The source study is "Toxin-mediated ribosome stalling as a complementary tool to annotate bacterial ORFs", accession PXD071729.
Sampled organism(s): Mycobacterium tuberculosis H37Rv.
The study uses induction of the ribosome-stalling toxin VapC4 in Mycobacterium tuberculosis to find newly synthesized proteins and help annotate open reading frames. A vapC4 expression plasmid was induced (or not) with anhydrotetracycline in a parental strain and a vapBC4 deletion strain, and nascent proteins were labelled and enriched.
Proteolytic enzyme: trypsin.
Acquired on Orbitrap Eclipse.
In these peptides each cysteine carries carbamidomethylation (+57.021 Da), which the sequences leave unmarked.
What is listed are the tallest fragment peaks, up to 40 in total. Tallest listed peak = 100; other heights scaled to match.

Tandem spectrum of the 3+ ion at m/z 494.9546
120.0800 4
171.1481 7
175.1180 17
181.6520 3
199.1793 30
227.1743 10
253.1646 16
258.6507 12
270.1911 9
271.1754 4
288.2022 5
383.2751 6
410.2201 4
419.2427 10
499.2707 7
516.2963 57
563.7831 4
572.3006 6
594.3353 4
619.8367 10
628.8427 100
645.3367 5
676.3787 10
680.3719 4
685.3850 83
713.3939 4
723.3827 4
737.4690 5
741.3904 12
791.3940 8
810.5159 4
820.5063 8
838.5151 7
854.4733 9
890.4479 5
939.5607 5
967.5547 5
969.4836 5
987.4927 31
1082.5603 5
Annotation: 175.1180 -> y1 | 199.1793 -> a2 | 227.1743 -> b2 | 258.6507 -> y4(2+) | 270.1911 -> y2-H2O | 271.1754 -> y2-NH3 | 288.2022 -> y2 | 383.2751 -> internal LLR | 419.2427 -> y3 | 499.2707 -> y4-NH3 | 516.2963 -> y4 | 563.7831 -> y10-NH3(2+) | 572.3006 -> y10(2+) | 619.8367 -> y11-H2O(2+) | 628.8427 -> y11(2+) | 645.3367 -> y5 | 676.3787 -> y12-H2O(2+) | 685.3850 -> y12(2+) | 737.4690 -> b7 | 810.5159 -> a8 | 820.5063 -> b8-H2O | 838.5151 -> b8 | 890.4479 -> y8 | 939.5607 -> a9 | 967.5547 -> b9 | 969.4836 -> y9-H2O | 987.4927 -> y9
ID: ILLRPSGTEPMIR
Probability correct: 99%
Could also be: none
Modified residues: none
Formula: C65H115N19O18S
Calculated mass: 1481.8388 Da
Precursor error: +2.1 ppm
Explained intensity: 85%
Protein match: Phosphoglucosamine mutase (glmM, P9WN41)
Measured neutral mass: 1481.842 Da
Residues the ladder does not order: S6-G7